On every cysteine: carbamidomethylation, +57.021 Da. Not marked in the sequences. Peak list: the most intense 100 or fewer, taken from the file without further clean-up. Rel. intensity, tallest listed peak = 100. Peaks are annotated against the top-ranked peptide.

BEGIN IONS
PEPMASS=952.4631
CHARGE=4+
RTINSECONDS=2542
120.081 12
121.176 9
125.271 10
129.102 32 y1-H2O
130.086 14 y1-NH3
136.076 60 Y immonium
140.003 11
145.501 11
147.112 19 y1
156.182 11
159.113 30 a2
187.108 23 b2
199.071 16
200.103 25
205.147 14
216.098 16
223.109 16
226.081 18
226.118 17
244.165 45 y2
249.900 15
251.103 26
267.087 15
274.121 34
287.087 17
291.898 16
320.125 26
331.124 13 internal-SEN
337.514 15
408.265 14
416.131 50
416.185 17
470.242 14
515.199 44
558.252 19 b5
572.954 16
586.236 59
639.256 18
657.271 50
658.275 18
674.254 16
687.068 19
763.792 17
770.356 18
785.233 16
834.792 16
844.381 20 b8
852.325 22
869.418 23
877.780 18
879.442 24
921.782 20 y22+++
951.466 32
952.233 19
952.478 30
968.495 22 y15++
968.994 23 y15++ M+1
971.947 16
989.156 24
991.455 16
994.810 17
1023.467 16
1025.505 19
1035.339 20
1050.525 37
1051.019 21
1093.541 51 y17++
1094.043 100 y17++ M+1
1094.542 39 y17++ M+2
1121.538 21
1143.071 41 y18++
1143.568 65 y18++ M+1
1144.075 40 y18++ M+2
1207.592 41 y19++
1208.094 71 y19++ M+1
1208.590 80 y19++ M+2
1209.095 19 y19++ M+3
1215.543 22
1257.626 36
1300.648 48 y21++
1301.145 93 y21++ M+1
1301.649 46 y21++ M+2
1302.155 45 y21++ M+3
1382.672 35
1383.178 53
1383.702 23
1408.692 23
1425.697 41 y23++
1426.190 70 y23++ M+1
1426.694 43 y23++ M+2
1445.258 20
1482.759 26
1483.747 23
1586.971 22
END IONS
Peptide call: VSENQSAQLSYSVEVSYMEIYCERVRDLLNPK [high]
Modified residues: only the fixed ones
Molecular formula: C164H260N44O56S2
Calculated monoisotopic mass: 3805.8291 Da
Intensity explained: 47%
Bonds covered: 12 of 31
From protein: Kinesin-like protein KIF1C (KIF1C, O43896)
Residues: 130-161
Residues whose order the peaks leave open: V1-S2, E3-Q5, S6-Q8, S12-V13, S16-Y17, M18-N30

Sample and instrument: Digest: trypsin. Instrument of acquisition: Orbitrap Fusion.